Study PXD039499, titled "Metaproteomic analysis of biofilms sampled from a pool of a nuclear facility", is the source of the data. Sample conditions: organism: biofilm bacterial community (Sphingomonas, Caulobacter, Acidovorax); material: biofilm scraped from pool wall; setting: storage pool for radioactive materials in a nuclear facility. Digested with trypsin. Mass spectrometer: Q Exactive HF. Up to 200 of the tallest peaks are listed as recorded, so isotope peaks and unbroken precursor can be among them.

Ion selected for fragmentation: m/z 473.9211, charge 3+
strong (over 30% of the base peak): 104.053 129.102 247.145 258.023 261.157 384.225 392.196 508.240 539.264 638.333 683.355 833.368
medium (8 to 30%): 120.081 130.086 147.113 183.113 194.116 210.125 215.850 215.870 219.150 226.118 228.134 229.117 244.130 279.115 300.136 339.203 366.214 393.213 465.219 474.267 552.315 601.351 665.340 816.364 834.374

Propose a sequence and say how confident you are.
{"QVGVPAMVVFMNK": "near certain"}

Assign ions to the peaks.
147.11 is y1+, 261.16 is y2+, 392.20 is y3+, 539.26 is y4+, 638.33 is y5+, 228.13 is b2+, 384.23 is b4+, 552.32 is b6+, 683.36 is b7+, 129.10 is y1-H2O+, 130.09 is y1-NH3+, 244.13 is y2-NH3+, 210.13 is b2-H2O+, 366.21 is b4-H2O+, 665.34 is b7-H2O+, 219.15 is internal VF-CO, 247.15 is internal VF, 279.12 is internal FM, 300.14 is internal PAM, 104.05 is M immonium, 120.08 is F immonium